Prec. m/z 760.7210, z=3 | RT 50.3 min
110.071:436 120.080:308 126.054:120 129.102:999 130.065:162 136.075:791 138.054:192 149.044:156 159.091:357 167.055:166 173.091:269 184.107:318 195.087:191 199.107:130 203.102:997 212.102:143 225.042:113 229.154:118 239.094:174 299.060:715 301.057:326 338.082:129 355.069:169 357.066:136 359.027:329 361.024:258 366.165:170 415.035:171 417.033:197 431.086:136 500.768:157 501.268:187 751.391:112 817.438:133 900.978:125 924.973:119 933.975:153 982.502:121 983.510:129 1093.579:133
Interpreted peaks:
* 203.102 = y2+
* 366.165 = y3+
* 212.102 = b2+
* 184.107 = a2+
* 136.075 = imm. Y
Top hit: NPPTVQNAYIVSRQMSKYPS
Reliability: tentative, 60%
Precursor neutral mass: 2279.141 Da

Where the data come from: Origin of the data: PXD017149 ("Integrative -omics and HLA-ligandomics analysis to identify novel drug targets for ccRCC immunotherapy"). Sampled organism(s): Homo sapiens. The peptides were not produced by a protease digestion step. Instrument = LTQ Orbitrap; fragmentation = HCD.